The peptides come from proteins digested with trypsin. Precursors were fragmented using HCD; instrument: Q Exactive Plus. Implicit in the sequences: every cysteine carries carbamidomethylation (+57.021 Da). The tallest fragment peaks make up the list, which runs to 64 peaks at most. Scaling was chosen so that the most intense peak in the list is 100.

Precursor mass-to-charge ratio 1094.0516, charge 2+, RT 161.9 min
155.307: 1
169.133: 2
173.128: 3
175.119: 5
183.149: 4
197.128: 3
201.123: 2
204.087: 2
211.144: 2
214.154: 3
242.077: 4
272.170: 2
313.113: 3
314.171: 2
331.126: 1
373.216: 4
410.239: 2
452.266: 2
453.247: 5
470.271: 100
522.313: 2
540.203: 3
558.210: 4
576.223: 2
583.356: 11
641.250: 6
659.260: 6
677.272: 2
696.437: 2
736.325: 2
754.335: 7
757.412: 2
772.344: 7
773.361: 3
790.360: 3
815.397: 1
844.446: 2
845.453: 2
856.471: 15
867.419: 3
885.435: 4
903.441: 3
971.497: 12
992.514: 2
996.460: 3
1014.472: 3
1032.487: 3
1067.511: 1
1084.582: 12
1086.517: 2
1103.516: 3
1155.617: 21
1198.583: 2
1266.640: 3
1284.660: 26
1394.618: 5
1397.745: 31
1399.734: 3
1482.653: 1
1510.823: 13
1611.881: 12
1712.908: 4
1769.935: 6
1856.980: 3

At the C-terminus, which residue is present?
That is arginine (R).

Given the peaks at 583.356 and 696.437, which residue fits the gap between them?
gap=113.081; residue=leucine or isoleucine (L/I); residue mass=113.084

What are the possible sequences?
DGSASGTTLLEALDCILPPTR
Confidence: 99%

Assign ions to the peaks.
y1 175.119
internal-LP-CO 183.149
internal-LP 211.144
b3-H2O 242.077
b4-H2O 313.113
internal-LEA 314.171
b4 331.126
y3 373.216
y4-H2O 452.266
y4-NH3 453.247
y4 470.271
b7-H2O 558.210
b7 576.223
y5 583.356
b8-H2O 659.260
b8 677.272
y6 696.437
b9-H2O 772.344
b9 790.360
y7 856.471
b10-H2O 885.435
b10 903.441
y8 971.497
b11-H2O 1014.472
b11 1032.487
y9 1084.582
b12 1103.516
y10 1155.617
b13-H2O 1198.583
y11-H2O 1266.640
y11 1284.660
y12 1397.745
y13 1510.823
y14 1611.881
y15 1712.908
y16 1769.935
y17 1856.980